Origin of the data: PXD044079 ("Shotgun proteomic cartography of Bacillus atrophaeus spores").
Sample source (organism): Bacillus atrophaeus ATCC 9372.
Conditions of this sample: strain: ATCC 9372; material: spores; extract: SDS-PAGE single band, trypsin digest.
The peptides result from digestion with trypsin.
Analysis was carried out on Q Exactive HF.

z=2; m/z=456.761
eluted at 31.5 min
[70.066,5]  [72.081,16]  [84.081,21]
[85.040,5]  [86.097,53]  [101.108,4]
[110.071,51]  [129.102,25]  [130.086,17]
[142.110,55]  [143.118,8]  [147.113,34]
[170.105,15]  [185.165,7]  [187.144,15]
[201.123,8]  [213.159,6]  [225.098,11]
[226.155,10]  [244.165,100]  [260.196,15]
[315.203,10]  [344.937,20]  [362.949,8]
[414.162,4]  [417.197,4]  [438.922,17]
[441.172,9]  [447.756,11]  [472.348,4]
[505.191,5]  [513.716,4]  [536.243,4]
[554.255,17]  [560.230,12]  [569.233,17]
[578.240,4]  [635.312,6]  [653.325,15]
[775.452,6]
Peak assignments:
147.113	y1+ +K
260.196	y2+ +L
472.348	y4+ +LV
775.452	y7+ +STD
225.098	b2+ +HS
441.172	b4+ +TD
554.255	b5+ +L
653.325	b6+ +V
129.102	y1-H2O+
130.086	y1-NH3+
536.243	b5-H2O+
635.312	b6-H2O+
447.756	parent-H2O++
185.165	internal LV-CO
213.159	internal LV
417.197	internal STDL
72.081	Imm-V
84.081	Imm-K-NH3
86.097	Imm-L/I
101.108	Imm-K
110.071	Imm-H
Rank 1: HSTDLVLK
Probability: 99%
Explained intensity: 51% | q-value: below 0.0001 | From protein: 5'-methylthioadenosine/S-adenosylhomocysteine nucleosidase (mtnN, A0ABM5LZJ8) | Residues: 218-225 | Protein's organism: Bacillus atrophaeus | Neutral mass: 911.507 Da